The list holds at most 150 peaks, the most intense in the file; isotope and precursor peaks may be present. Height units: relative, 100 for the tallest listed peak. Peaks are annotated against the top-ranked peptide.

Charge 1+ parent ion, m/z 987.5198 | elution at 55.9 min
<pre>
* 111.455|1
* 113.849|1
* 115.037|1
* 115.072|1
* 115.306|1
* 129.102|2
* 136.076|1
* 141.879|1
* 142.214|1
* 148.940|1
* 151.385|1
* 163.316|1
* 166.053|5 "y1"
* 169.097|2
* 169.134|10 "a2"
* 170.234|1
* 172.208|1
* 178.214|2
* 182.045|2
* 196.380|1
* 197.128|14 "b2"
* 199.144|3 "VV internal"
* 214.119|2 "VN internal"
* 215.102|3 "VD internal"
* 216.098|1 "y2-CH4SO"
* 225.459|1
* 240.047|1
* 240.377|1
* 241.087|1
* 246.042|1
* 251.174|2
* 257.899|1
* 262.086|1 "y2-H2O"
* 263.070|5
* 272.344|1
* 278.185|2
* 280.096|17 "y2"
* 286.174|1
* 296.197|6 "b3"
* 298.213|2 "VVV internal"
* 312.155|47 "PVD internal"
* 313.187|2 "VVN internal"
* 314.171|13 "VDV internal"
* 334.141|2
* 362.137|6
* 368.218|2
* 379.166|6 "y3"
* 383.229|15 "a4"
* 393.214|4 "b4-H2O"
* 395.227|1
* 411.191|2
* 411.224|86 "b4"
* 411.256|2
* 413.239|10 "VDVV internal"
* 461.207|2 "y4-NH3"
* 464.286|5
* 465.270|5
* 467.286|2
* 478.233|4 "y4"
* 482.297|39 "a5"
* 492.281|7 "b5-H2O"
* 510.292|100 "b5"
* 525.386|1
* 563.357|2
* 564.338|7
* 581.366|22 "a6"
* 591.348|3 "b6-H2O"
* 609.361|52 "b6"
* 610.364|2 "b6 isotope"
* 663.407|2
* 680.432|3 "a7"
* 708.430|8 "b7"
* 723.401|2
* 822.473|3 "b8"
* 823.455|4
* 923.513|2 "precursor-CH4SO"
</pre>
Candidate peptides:
* VPVDVVVNM(+15.99) 99%
Monoisotopic mass: 986.5107 Da
Mass error: +1.9 ppm
Intensity explained: 85%
Cleavages seen: 7 of 8
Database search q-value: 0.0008
Organism: Homo sapiens
Measured neutral mass: 986.513 Da

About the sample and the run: Sample organism: Homo sapiens. The sample: extract: HLA-I bound peptides (immunoprecipitation). Digestion: none; peptides measured without protease treatment. Spectra from Orbitrap Fusion Lumos, fragmentation method HCD.